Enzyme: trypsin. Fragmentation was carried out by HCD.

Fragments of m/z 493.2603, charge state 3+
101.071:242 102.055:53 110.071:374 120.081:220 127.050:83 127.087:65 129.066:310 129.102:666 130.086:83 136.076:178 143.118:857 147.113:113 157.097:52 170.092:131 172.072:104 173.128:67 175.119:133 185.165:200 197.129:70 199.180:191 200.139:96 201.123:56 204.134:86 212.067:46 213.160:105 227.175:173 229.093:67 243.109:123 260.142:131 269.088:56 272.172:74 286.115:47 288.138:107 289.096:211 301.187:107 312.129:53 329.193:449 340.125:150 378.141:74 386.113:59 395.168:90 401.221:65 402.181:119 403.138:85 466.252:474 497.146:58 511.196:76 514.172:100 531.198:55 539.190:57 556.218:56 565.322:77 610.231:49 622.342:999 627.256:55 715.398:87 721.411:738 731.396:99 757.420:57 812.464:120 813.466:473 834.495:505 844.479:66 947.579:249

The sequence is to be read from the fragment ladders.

Precursor record: m/z 493.2603 | charge 3+ | neutral mass 1476.759 Da.

We read the y series from the C-terminus, starting from water plus a proton (19.018):
y1 175.119: +156.101 = R
y2 272.172: +97.053 = P
y3 329.193: +57.021 = G
y4 466.252: +137.059 = H
y5 565.322: +99.070 = V
y6 622.342: +57.020 = G
y7 721.411: +99.069 = V
y8 834.495: +113.084 = L/I
y9 947.579: +113.084 = L/I
From: last y ion; to: whole peptide (MH+); difference: 530.19 = residues left unassigned

Reading from the N-terminal end, the b series starts at a proton (1.007):
b2 172.072: +171.065 = a gap consistent with G + N
b3 286.115: +114.043 = N
b5 531.198: +245.083 = a gap consistent with M + N

Putting the steps together: {171.065}N{245.083}LLVGVHGPR. This is not a full sequence. Read L as L or I.

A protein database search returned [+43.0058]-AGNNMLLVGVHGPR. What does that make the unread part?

171.065: [+43.0058]-AG, 171.064 by calculation
245.083: NM, 245.083 by calculation
Calculated mass 1476.762 Da; observed 1476.759 Da.

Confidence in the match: almost certain
Peak identities: H immonium at 110.071; b2 at 172.072; y1 at 175.119; b3-NH3 at 269.088; y2 at 272.172; b3 at 286.115; y3 at 329.193; y4 at 466.252; b5-NH3 at 514.172; b5 at 531.198; y5 at 565.322; y6 at 622.342; b6-NH3 at 627.256; y7 at 721.411; y8 at 834.495; y9 at 947.579